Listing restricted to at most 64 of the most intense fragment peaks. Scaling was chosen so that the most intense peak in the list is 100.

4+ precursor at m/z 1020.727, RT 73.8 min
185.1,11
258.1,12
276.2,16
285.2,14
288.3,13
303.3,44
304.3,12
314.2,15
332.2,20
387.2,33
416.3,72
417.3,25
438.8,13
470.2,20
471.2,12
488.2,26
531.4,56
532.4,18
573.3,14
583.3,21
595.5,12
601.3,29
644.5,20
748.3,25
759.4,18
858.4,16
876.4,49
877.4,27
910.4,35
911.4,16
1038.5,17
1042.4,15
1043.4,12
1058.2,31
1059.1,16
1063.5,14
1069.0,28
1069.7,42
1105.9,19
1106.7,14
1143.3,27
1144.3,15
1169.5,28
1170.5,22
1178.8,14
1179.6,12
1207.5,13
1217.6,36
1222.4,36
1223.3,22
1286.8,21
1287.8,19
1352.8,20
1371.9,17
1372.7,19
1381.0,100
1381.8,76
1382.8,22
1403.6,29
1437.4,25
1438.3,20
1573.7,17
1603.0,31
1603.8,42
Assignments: 303.3 y2+, 416.3 y3+, 531.4 y4+, 644.5 y5+, 759.4 y6+, 910.4 y7+, 1038.5 y8+, 1169.5 y9+, 1058.2 y17++, 1143.3 y19++, 1178.8 y20++, 1286.8 y22++, 1381.0 y24++, 1437.4 y25++, 1603.0 y28++, 1069.0 y28+++, 258.1 b2+, 387.2 b3+, 488.2 b4+, 601.3 b5+, 748.3 b6+, 876.4 b7+, 438.8 b7++, 1207.5 b10+, 1217.6 b22++, 285.2 y2-H2O+, 1371.9 y24-H2O++, 470.2 b4-H2O+, 583.3 b5-H2O+, 1042.4 b9-H2O+, 573.3 a5+, 858.4 b7-H2O+ or y22+++, 1222.4 y21++ or b32+++, 417.3 y3+ iso1, 532.4 y4+ iso1, 877.4 b7+ iso1, 911.4 y7+ iso1, 1043.4 b9-H2O+ iso1, 1170.5 y9+ iso1
Candidate: C(cam)PETLFQPSFIGMESAGIHETTYNSIMKC(triox)DIDIRK
Confidence: 0.90
Not ruled out: none in contention
Mods: carbamidomethylation on C1 and trioxidation on C29; Formula: C175H275N45O59S4; Theoretical neutral mass: 4078.8785 Da; Backbone bonds with an ion: 21 of 34; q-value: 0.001

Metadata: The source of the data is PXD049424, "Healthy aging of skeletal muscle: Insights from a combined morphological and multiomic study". Sample: Homo sapiens. Conditions of this sample: material: skeletal muscle biopsy; clinical group: healthy (no neuromuscular disorder); extract: whole tissue protein lysate, tryptic digest. The digestion used trypsin. Run on Orbitrap Fusion Lumos, fragmented with HCD. MS2 resolution: low (0.5 m/z tolerance).